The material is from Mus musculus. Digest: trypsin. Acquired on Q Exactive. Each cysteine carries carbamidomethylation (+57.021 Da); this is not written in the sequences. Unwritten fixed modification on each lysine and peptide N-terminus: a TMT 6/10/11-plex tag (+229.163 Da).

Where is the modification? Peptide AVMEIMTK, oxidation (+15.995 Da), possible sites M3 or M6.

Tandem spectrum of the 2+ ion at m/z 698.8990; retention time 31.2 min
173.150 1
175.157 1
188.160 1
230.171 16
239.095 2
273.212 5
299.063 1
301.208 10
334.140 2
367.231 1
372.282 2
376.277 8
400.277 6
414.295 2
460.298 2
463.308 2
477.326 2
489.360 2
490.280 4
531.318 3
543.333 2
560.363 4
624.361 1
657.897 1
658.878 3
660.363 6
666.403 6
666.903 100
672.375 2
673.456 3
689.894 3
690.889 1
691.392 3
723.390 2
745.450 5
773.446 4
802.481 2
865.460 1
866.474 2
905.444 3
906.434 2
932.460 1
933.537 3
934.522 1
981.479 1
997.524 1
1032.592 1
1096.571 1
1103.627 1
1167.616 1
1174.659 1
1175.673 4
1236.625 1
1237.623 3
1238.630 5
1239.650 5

M6 fits b(3) at 531.318, b(4) at 660.363 and b(5) at 773.446; the alternative, M3, fails to. Localized to M6: AVMEIM[+15.9949]TK.

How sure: 99%
Labelled peaks: 376.277 y(1); 477.326 y(2); 624.361 y(3); 997.524 y(6); 301.208 b(1); 400.277 b(2); 531.318 b(3); 660.363 b(4); 773.446 b(5); 460.298 y(2)-NH3; 560.363 y(3)-CH4SO; 933.537 y(6)-CH4SO; 273.212 a(1); 372.282 a(2); 745.450 a(5); 666.903 p-CH4SO++; 689.894 p-H2O++; 230.171 tag ion